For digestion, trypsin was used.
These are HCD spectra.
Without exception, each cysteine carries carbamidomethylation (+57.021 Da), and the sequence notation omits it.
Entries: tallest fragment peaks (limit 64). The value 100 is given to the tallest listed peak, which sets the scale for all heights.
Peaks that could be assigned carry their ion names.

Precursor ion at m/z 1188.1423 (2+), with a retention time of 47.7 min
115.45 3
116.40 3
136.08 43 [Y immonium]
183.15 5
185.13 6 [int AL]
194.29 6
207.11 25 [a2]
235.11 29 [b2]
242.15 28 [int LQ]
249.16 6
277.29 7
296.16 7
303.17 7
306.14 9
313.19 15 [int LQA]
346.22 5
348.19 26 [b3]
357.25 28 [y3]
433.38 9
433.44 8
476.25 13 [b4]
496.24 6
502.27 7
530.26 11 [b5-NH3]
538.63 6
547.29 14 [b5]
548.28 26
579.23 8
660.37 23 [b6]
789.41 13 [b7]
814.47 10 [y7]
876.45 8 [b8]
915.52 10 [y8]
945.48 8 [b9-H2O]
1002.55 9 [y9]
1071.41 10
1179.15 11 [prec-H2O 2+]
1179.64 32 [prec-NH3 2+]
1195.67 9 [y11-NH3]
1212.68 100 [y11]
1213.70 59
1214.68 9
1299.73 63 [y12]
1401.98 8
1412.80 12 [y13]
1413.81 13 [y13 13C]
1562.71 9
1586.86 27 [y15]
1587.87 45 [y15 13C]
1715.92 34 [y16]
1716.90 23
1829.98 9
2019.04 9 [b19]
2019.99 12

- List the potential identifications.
  AYLQALESSLSPLSTTAREPLK - 99%

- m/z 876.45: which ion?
  mz=876.45; ion=b8; description=the first 8 residues (AYLQALES), charge 1+

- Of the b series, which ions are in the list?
  b2, b3, b4, b5, b6, b7, b8 and b19.

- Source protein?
  BBSome complex member BBS1 (BBS1, Q8NFJ9), residues 466 to 487.

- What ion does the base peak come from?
  The identity of the m/z 1212.68 peak is y11: the last 11 residues (PLSTTAREPLK), charge 1+.